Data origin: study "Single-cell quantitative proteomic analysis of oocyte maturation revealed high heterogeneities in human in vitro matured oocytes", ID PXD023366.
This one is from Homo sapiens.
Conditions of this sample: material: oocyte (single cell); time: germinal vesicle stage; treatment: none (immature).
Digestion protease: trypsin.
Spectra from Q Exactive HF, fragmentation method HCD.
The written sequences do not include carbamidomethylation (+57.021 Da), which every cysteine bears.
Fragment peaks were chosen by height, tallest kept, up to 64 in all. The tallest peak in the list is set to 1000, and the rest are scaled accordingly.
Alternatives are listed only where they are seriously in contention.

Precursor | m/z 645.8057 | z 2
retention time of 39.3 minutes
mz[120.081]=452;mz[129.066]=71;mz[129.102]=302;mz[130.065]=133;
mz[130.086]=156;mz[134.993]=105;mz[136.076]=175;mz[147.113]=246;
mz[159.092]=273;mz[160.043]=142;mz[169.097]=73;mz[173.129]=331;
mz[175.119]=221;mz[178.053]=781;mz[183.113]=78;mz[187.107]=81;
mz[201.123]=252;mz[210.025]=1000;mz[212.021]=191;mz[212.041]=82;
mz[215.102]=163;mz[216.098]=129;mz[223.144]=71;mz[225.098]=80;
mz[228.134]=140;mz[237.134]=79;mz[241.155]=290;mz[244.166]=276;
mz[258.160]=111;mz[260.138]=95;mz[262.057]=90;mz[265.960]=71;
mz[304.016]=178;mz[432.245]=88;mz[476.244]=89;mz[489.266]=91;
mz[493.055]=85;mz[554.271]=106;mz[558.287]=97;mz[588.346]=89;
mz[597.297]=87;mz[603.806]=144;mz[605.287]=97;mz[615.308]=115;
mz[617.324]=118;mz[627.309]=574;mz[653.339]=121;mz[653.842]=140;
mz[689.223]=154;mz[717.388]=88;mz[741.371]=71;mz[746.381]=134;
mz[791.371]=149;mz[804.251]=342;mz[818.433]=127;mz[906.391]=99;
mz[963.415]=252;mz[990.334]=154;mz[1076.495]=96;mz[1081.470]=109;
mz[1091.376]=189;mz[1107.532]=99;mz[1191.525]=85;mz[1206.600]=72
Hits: {"VDLGDWEATER": "strong"}
Calculated mass: 1289.5888 Da
Error: +6.2 ppm
Share of listed intensity explained: 14%
Cleavages seen: 8 of 10
From protein: L-xylulose reductase (DCXR, Q7Z4W1)
Observed mass: 1289.597 Da
Peak identities: 159.092: imm W; 175.119: y1; 187.107: a2; 215.102: b2; 476.244: y4; 605.287: y5; 791.371: y6; 906.391: y7; 963.415: y8; 1076.495: y9; 1191.525: y10